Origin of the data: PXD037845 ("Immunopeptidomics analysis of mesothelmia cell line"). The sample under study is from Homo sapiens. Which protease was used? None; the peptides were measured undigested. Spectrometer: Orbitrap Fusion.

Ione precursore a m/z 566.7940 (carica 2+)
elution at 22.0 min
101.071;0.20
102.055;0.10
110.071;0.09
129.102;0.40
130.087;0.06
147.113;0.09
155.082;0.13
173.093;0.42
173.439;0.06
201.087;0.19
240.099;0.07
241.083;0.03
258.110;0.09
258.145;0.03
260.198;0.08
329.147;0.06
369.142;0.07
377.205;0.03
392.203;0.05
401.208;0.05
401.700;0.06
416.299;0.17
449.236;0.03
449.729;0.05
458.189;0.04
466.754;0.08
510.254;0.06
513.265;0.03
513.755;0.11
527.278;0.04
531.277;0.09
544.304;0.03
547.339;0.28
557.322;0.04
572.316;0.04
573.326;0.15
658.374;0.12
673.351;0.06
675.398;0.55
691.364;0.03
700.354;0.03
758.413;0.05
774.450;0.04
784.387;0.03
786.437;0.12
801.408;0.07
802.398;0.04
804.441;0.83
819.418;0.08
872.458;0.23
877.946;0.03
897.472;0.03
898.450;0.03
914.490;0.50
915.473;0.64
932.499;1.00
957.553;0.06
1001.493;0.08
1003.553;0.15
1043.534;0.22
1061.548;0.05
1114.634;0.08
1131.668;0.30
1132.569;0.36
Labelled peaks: 101.07 = Imm-Q; 102.06 = Imm-E; 173.09 = a2; 201.09 = b2; 240.10 = internal EQ-H2O; 258.11 = internal EQ; 260.20 = y2; 329.15 = b3; 416.30 = y3; 458.19 = b4; 466.75 = y7++; 531.28 = y8++; 544.30 = internal QMRK; 547.34 = y4; 658.37 = y5-NH3; 675.40 = y5; 786.44 = y6-H2O; 804.44 = y6; 914.49 = y7-H2O; 915.47 = y7-NH3; 932.50 = y7; 1001.49 = b8; 1043.53 = y8-H2O; 1061.55 = y8
Proposed peptides:
#1 AEQEQMRKI (tentative, 50%)
#2 AEQEMQRIK (tentative, 45%)
Different peptides fit this precursor.